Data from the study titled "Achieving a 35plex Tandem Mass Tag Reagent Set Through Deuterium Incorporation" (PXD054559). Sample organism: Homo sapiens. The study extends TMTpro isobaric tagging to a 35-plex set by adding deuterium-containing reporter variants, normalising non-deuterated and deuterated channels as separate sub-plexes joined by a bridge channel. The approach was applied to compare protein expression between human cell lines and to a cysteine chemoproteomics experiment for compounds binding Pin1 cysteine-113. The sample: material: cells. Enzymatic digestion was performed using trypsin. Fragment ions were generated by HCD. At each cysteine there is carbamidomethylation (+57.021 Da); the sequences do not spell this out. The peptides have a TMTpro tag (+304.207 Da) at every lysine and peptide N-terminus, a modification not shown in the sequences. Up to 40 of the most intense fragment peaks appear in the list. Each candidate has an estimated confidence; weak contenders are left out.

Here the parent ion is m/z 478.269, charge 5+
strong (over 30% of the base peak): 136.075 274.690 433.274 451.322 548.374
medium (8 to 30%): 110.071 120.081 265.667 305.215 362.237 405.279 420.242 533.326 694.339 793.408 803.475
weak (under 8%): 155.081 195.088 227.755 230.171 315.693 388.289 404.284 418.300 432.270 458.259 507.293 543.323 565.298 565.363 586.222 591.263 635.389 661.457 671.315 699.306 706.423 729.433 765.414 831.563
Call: GAPPSSNIEDFHGLLPK
Match probability: 90%
Lower-ranked matches: nothing close
Modified residues: only the fixed ones; Elemental formula: C96[13C]14H173N23[15N]4O31; Theoretical neutral mass: 2386.3142 Da; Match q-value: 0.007; Protein: Matrin-3 (MATR3, P43243); Residues: 271-287; Observed mass: 2386.309 Da; Order not fixed by the main ion series: P3-H12, G13-L14
Ions assigned: 110.071 (Imm-H), 120.081 (Imm-F), 195.088 (int. HG), 274.690 (y2++), 305.215 (cleaved tag), 362.237 (b1), 405.279 (a2), 433.274 (b2), 451.322 (y1), 548.374 (y2), 661.457 (y3), 831.563 (y5)